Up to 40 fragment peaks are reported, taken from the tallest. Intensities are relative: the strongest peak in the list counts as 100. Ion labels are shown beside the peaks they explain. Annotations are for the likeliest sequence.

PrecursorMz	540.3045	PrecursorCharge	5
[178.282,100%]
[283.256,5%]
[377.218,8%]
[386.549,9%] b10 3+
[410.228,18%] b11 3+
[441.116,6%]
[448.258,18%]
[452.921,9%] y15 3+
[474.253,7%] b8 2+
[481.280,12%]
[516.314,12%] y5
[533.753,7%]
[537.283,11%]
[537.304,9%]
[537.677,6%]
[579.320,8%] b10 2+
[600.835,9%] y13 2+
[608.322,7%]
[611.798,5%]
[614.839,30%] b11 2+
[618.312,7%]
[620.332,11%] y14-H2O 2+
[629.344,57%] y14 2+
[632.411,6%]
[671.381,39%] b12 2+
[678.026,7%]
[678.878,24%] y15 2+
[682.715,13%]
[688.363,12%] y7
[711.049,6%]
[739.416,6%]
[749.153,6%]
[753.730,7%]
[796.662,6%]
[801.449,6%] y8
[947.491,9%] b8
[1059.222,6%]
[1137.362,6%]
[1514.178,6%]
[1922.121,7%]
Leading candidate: RFQLAGHHPIALVGGATGLIGDPSGKK (very likely, 90%)
Mods: none; Error: -0.5 ppm; Cleavages seen: 9 of 26; Taxon: Bacillus subtilis; Measured neutral mass: 2696.486 Da

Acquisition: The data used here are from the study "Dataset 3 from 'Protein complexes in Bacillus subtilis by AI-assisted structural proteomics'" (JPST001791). The biological material was derived from Bacillus subtilis subsp. subtilis str. 168. Sample conditions: strain: 168; material: cells, soluble proteome; treatment: in-cell crosslinking with DSSO; extract: crosslinked peptides enriched by cation exchange and size exclusion chromatography. Digestion of the proteins employed trypsin. The mass spectrometer used for acquisition was Orbitrap Fusion Lumos.